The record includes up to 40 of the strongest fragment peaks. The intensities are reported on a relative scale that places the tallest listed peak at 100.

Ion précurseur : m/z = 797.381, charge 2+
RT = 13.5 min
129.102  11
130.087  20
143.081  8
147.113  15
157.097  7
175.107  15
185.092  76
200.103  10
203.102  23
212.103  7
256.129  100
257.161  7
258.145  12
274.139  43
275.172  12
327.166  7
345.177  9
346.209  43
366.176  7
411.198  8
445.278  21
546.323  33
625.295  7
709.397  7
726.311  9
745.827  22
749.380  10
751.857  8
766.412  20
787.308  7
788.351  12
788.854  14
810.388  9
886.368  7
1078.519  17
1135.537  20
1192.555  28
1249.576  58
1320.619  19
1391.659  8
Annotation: y1-18 at 129.102; y1-17 at 130.087; int. AA at 143.081; y1 at 147.113; a2 at 175.107; b2-18 at 185.092; int. AQ at 200.103; b2 at 203.102; b3-18 at 256.129; y2-18 at 257.161; y2-17 at 258.145; b3 at 274.139; y2 at 275.172; b4-18 at 327.166; b4 at 345.177; y3 at 346.209; y4 at 445.278; y5 at 546.323; y14^2+ at 625.295; y6 at 709.397; y7-17 at 749.380; y7 at 766.412; y11 at 1078.519; y12 at 1135.537; y13 at 1192.555; y14 at 1249.576; y15 at 1320.619; y16 at 1391.659
Hits:
1. TTAAGGGGN[Ammonia-loss]GTGYTVAQK, probability 70%
Measured neutral mass: 1592.747 Da

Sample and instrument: This one is from Megalocytivirus sp. Experimental condition: strain: FD201807; material: purified virions; genome: OQ475017. Proteolysis: trypsin. Instrument: Q Exactive HF (fragmentation by HCD).